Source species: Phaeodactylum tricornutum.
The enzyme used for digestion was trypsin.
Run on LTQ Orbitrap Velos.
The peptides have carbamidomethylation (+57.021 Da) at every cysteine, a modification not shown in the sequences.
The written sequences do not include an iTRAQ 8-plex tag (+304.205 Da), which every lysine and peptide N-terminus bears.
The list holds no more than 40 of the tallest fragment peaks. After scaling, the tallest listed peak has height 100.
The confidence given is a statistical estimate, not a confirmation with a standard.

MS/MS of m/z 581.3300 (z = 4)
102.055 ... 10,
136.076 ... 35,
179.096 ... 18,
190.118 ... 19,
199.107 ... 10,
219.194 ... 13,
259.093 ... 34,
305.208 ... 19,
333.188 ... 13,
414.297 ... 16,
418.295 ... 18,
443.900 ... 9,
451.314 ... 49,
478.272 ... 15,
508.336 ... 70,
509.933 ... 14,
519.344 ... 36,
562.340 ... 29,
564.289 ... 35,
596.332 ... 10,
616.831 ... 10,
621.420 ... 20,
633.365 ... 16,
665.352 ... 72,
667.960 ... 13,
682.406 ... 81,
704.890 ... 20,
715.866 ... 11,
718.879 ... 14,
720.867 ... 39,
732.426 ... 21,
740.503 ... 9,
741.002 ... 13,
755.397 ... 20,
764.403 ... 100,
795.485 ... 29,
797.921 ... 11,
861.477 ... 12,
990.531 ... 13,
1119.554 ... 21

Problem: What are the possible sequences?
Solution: TIYIPTPTWGNHWK - 0.98

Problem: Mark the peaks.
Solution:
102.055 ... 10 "?",
136.076 ... 35 "immonium Y",
179.096 ... 18 "?",
190.118 ... 19 "?",
199.107 ... 10 "internal PT",
219.194 ... 13 "?",
259.093 ... 34 "?",
305.208 ... 19 "?",
333.188 ... 13 "?",
414.297 ... 16 "?",
418.295 ... 18 "?",
443.900 ... 9 "y8^3",
451.314 ... 49 "y1",
478.272 ... 15 "?",
508.336 ... 70 "?",
509.933 ... 14 "y10^3",
519.344 ... 36 "b2",
562.340 ... 29 "?",
564.289 ... 35 "?",
596.332 ... 10 "?",
616.831 ... 10 "y7^2",
621.420 ... 20 "?",
633.365 ... 16 "?",
665.352 ... 72 "y8^2",
667.960 ... 13 "?",
682.406 ... 81 "b3",
704.890 ... 20 "?",
715.866 ... 11 "y9^2",
718.879 ... 14 "?",
720.867 ... 39 "?",
732.426 ... 21 "?",
740.503 ... 9 "?",
741.002 ... 13 "?",
755.397 ... 20 "y10-H2O^2",
764.403 ... 100 "y10^2",
795.485 ... 29 "b4",
797.921 ... 11 "?",
861.477 ... 12 "?",
990.531 ... 13 "?",
1119.554 ... 21 "?"

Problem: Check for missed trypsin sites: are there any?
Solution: None present.

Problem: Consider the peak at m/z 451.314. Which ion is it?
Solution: Ion y1 is the peak at m/z 451.314: the last residue (K), charge 1+.